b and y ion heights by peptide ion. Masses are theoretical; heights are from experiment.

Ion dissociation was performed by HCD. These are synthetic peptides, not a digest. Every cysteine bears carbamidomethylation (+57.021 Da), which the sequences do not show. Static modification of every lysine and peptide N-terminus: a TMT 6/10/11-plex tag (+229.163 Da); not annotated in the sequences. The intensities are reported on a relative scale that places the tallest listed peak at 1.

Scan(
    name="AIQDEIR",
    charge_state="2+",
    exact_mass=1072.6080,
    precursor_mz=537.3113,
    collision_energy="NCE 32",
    mz=[175.12, 288.20, 301.21, 414.29, 417.25, 532.27, 542.35, 657.38, 660.33, 773.42, 786.42, 899.50],
    rel_int=[0.370, 1.000, 0.140, 0.120, 0.480, 0.020, 0.100, 0.610, 0.050, 0.080, 0.720, 0.120],
    label=["y_1", "y_2", "b_1", "b_2", "y_3", "y_4", "b_3", "b_4", "y_5", "y_6", "b_5", "b_6"]
)

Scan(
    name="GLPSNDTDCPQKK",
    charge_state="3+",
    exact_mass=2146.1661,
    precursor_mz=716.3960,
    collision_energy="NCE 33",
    mz=[287.19, 376.28, 400.28, 479.83, 559.84, 617.35, 667.88, 698.40, 725.39, 782.41, 813.43, 874.46, 886.46, 931.00, 958.64, 1029.51, 1189.54],
    rel_int=[0.080, 0.140, 0.360, 0.200, 1.000, 0.030, 0.390, 0.040, 0.040, 0.030, 0.200, 0.550, 0.070, 0.030, 0.080, 0.300, 0.030],
    label=["b_1", "y_1", "b_2", "y_4++", "y_5++", "y_6++", "y_7++", "b_5", "y_8++", "y_9++", "b_6", "y_11++", "b_12++", "y_12++", "y_4", "b_8", "b_9"]
)

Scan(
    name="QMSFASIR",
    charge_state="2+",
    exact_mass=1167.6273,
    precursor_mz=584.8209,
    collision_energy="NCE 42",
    mz=[175.12, 288.20, 358.23, 375.24, 446.27, 489.27, 576.30, 593.34, 680.37, 723.37, 794.41, 811.41, 881.44],
    rel_int=[1.000, 0.080, 0.420, 0.040, 0.130, 0.180, 0.380, 0.050, 0.080, 0.290, 0.190, 0.140, 0.120],
    label=["y_1", "y_2", "b_1", "y_3", "y_4", "b_2", "b_3", "y_5", "y_6", "b_4", "b_5", "y_7", "b_6"]
)

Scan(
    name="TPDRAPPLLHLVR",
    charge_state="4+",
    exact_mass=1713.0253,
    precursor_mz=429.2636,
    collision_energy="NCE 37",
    mz=[175.12, 262.67, 274.19, 319.21, 331.22, 350.20, 385.72, 387.27, 424.28, 434.25, 472.81, 482.77, 524.33, 539.32, 543.30, 595.86, 637.41, 692.41, 699.40, 750.50, 847.55, 1077.63],
    rel_int=[0.260, 0.330, 0.180, 0.020, 0.120, 0.300, 1.000, 0.540, 0.030, 0.210, 0.030, 0.270, 0.450, 0.480, 0.100, 0.180, 0.140, 0.020, 0.010, 0.030, 0.040, 0.040],
    label=["y_1", "y_4++", "y_2", "y_5++", "b_1", "b_4++", "b_5++", "y_3", "y_7++", "b_6++", "y_8++", "b_7++", "y_4", "b_8++", "b_3", "b_9++", "y_5", "y_12++", "b_4", "y_6", "y_7", "b_8"]
)

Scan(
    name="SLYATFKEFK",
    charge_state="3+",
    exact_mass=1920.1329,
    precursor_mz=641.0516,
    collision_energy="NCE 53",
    mz=[317.20, 376.28, 430.29, 505.33, 523.34, 593.35, 652.39, 664.39, 765.43, 912.50],
    rel_int=[1.000, 0.220, 0.490, 0.020, 0.130, 0.300, 0.080, 0.170, 0.070, 0.010],
    label=["b_1", "y_1", "b_2", "y_4++", "y_2", "b_3", "y_3", "b_4", "b_5", "b_6"]
)

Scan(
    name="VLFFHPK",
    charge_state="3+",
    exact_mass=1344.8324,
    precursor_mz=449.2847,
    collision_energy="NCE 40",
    mz=[237.17, 305.70, 329.24, 376.28, 442.32, 473.33, 589.39, 610.39, 736.46],
    rel_int=[0.100, 0.020, 0.530, 0.520, 0.940, 1.000, 0.820, 0.010, 0.140],
    label=["y_2++", "y_3++", "b_1", "y_1", "b_2", "y_2", "b_3", "y_3", "b_4"]
)

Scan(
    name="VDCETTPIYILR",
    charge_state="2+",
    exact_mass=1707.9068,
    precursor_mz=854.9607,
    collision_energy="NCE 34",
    mz=[175.12, 288.20, 329.24, 401.29, 444.27, 564.35, 604.30, 733.34, 774.49, 834.39, 875.53, 935.43, 976.58, 1105.63, 1145.57, 1265.66, 1308.63, 1380.68, 1421.72, 1534.80],
    rel_int=[0.780, 0.090, 0.560, 0.070, 1.000, 0.080, 0.090, 0.280, 0.320, 0.220, 0.160, 0.540, 0.270, 0.090, 0.310, 0.470, 0.170, 0.350, 0.060, 0.070],
    label=["y_1", "y_2", "b_1", "y_3", "b_2", "y_4", "b_3", "b_4", "y_6", "b_5", "y_7", "b_6", "y_8", "y_9", "b_8", "y_10", "b_9", "y_11", "b_10", "b_11"]
)

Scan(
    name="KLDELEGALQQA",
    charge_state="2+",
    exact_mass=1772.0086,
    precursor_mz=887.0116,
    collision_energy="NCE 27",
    mz=[218.11, 346.17, 459.26, 530.29, 587.31, 587.43, 593.86, 622.37, 657.89, 714.43, 716.36, 778.46, 815.54, 842.49, 944.58, 958.48, 1057.67, 1186.71, 1243.73, 1314.77, 1427.85],
    rel_int=[0.280, 0.200, 0.070, 0.010, 0.040, 0.070, 0.260, 0.250, 1.000, 0.820, 0.020, 1.000, 0.150, 0.550, 0.040, 0.010, 0.050, 0.090, 0.040, 0.080, 0.040],
    label=["y_2", "y_3", "y_4", "y_5", "y_6", "b_1", "b_6++", "b_7++", "b_8++", "b_9++", "y_7", "b_10++", "b_3", "b_11++", "b_4", "y_9", "b_5", "b_6", "b_7", "b_8", "b_9"]
)

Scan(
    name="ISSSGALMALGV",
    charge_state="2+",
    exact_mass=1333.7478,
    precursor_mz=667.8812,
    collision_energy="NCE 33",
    mz=[118.09, 175.11, 288.19, 343.25, 359.23, 430.29, 517.32, 604.35, 661.37, 731.41, 732.41, 845.49, 976.53, 1047.57],
    rel_int=[0.010, 0.060, 0.080, 0.030, 0.020, 0.020, 0.010, 0.010, 0.080, 0.030, 0.610, 1.000, 0.210, 0.290],
    label=["y_1", "y_2", "y_3", "b_1", "y_4", "b_2", "b_3", "b_4", "b_5", "y_8", "b_6", "b_7", "b_8", "b_9"]
)

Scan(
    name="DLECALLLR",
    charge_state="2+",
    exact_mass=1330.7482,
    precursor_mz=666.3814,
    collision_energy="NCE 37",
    mz=[175.12, 288.20, 345.20, 401.29, 458.28, 514.37, 585.41, 587.32, 745.44, 747.35, 818.39, 874.48, 931.48, 987.57, 1044.56, 1157.64],
    rel_int=[0.880, 0.100, 0.470, 0.070, 0.130, 0.060, 0.080, 0.300, 0.290, 0.310, 1.000, 0.200, 1.000, 0.620, 0.440, 0.170],
    label=["y_1", "y_2", "b_1", "y_3", "b_2", "y_4", "y_5", "b_3", "y_6", "b_4", "b_5", "y_7", "b_6", "y_8", "b_7", "b_8"]
)

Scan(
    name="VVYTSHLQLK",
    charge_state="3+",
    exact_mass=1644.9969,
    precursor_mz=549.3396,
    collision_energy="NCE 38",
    mz=[329.24, 376.28, 428.31, 434.28, 458.76, 489.36, 515.30, 579.33, 591.37, 617.42, 635.87, 659.39, 692.42, 730.50, 779.45, 867.56, 916.51],
    rel_int=[0.210, 0.740, 0.290, 0.110, 0.410, 0.790, 0.120, 0.150, 0.280, 0.960, 0.040, 0.040, 0.400, 0.570, 1.000, 0.040, 0.080],
    label=["b_1", "y_1", "b_2", "y_5++", "b_6++", "y_2", "b_7++", "b_8++", "b_3", "y_3", "b_9++", "y_9++", "b_4", "y_4", "b_5", "y_5", "b_6"]
)

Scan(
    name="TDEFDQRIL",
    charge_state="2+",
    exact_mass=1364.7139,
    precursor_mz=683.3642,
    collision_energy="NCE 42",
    mz=[132.10, 245.19, 331.22, 401.29, 446.24, 529.35, 561.27, 575.29, 644.37, 722.36, 791.44, 837.38, 920.48, 965.44, 1035.51],
    rel_int=[0.020, 0.050, 0.110, 0.060, 0.420, 1.000, 0.130, 0.390, 0.020, 0.170, 0.040, 0.590, 0.130, 0.070, 0.040],
    label=["y_1", "y_2", "b_1", "y_3", "b_2", "y_4", "b_7++", "b_3", "y_5", "b_4", "y_6", "b_5", "y_7", "b_6", "y_8"]
)